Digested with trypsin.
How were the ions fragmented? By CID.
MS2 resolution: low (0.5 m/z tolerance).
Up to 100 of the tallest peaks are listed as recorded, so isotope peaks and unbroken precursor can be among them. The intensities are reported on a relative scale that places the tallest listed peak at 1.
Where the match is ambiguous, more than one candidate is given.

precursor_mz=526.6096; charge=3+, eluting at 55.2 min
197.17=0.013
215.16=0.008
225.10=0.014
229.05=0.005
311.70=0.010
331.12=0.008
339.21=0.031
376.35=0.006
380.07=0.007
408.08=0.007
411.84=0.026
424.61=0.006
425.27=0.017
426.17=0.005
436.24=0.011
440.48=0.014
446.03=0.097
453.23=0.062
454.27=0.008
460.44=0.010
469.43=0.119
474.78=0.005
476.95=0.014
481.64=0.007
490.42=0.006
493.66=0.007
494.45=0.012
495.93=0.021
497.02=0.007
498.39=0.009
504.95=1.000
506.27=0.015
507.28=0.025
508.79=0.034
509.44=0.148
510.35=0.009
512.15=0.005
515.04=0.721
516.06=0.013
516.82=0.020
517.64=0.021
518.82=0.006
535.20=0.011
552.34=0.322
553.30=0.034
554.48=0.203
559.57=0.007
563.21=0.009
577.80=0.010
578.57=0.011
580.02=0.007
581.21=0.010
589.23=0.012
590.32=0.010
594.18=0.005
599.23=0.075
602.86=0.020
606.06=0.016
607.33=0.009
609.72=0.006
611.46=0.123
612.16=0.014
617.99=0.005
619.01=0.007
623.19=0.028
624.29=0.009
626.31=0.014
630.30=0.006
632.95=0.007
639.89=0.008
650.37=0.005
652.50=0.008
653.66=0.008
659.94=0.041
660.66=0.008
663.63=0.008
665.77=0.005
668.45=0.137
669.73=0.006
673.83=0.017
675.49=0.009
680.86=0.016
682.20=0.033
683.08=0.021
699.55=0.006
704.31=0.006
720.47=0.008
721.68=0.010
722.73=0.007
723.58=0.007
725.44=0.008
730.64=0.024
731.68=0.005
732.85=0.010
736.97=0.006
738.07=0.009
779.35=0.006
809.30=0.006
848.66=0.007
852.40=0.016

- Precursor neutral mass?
  1576.807 Da, obtained as 3 × (m/z − 1.00728).

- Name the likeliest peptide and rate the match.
  ELNNVADAEKFLSK
Confidence: 0.99

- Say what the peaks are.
  504.95 = y9++; 552.34 = b5-H2O; 554.48 = y10++; 668.45 = y12++; 611.46 = y11++; 469.43 = y8++; 446.03 = y12+++; 453.23 = b4-H2O; 339.21 = b3-H2O; 623.19 = b6-H2O; 411.84 = y7++; 495.93 = y9-H2O++; 624.29 = b6-H2O iso1; 454.27 = b4-H2O iso1

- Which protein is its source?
  Protein disulfide-isomerase (CGI_10011652, K1Q7T5), residues 130 to 143 (shared; other genes: 6).

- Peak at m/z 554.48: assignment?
  m/z 554.48 is y10++: the last 10 residues (VADAEKFLSK), charge 2+.